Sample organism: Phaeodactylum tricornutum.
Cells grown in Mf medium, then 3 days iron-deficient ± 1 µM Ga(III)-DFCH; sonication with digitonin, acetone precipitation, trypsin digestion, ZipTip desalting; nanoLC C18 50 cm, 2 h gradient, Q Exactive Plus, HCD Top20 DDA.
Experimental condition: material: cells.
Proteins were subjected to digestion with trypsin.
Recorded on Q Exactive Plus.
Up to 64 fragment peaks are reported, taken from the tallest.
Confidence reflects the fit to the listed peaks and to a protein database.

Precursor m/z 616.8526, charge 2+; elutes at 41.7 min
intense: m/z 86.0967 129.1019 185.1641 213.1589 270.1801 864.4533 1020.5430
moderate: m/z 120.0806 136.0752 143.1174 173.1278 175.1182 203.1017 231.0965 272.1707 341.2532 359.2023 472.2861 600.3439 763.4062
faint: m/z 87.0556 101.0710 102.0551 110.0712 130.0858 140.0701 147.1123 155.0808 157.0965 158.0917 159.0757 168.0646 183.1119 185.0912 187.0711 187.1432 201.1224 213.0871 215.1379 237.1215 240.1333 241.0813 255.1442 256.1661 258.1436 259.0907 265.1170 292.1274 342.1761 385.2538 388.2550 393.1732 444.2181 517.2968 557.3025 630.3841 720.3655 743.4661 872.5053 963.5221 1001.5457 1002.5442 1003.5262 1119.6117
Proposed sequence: LVGVTYQISPR (confidence 99%)
Modified residues: none | Elemental formula: C56H93N15O16 | Error: -1.5 ppm | Matched intensity: 79% | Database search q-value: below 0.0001 | Protein: ENTH domain-containing protein (PTTT1_LOCUS24079, A0A8J9S9L4) | Position in protein: 280-290 | Protein's organism: Phaeodactylum tricornutum | Order not fixed by the main ion series: none
Annotation: imm. L/I 86.0967, imm. Q 101.0710, internal-VG-CO 129.1019, imm. Y 136.0752, internal-VG 157.0965, y1-NH3 158.0917, internal-VT-CO 173.1278, y1 175.1182, internal-VT-H2O 183.1119, internal-SP 185.0912, a2 185.1641, internal-VT 201.1224, b2 213.1589, internal-TY-CO 237.1215, internal-GVT-H2O 240.1333, y2-NH3 255.1442, internal-VGV 256.1661, internal-GVT 258.1436, internal-TY 265.1170, b3 270.1801, y2 272.1707, internal-YQ 292.1274, y3-NH3 342.1761, y3 359.2023, internal-TYQ 393.1732, y4 472.2861, y5 600.3439, y6 763.4062, y7 864.4533, y8 963.5221, y9 1020.5430, y10 1119.6117